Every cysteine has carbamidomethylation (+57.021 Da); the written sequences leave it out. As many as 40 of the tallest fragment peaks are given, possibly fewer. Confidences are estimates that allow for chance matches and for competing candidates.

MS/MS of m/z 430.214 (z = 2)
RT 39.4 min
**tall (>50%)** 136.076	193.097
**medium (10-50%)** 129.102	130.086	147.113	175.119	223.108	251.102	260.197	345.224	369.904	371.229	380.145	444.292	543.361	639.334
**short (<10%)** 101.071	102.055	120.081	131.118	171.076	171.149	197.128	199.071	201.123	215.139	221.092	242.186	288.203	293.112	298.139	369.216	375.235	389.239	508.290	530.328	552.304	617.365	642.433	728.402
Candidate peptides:
* GYSYELK	99%
Mods: none
Intensity explained: 66%
Cleavages seen: 5 of 6
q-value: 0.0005
Protein match: Guanine nucleotide exchange factor VAV2 (VAV2, P52735)
Position in protein: 441-447
Precursor neutral mass: 858.413 Da
Fragment ions:
ion	m/z
y1	147.113
y2	260.197
y3	389.239
y4	552.304
y5	639.334
b2	221.092
y1-H2O	129.102
y1-NH3	130.086
y2-H2O	242.186
y3-H2O	371.229
a2	193.097
int. YS-CO	223.108
int. YS	251.102
int. YE	293.112
int. SYE	380.145
imm. E	102.055
imm. Y	136.076

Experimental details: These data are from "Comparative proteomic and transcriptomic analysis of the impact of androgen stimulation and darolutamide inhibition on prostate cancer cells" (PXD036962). The sample was prepared from Homo sapiens. Recorded for this sample: strain: VCaP; material: prostate cancer cell line. The sample was digested using trypsin. Measured on Q Exactive Plus (HCD).